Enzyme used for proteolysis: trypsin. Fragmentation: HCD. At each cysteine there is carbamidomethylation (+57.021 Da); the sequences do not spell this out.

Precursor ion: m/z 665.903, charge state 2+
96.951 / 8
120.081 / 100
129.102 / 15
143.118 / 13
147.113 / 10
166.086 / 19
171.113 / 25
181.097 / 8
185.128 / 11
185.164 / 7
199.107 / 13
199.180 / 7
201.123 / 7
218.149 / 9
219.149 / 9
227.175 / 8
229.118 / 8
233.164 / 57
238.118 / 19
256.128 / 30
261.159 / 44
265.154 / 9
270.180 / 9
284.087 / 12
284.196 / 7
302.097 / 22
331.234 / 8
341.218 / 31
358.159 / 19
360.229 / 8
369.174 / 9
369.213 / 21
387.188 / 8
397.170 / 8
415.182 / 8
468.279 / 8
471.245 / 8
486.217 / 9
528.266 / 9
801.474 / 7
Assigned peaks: 120.081 (immonium F), 233.164 (a2), 261.159 (b2), 358.159 (int IED), 129.102 (y1-H2O), 147.113 (y1), 270.180 (int VAV), 218.149 (y2), 360.229 (b3), 331.234 (y3), 471.245 (int IEDL), 284.196 (int AVI), 201.123 (y2-NH3), 801.474 (y7)
Candidates, best first:
1. IFVAVIEDLLAK (high)
Mods: none
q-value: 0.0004
Measured neutral mass: 1329.791 Da
Order taken from the database: I1-F2, A4-V5, I6-L9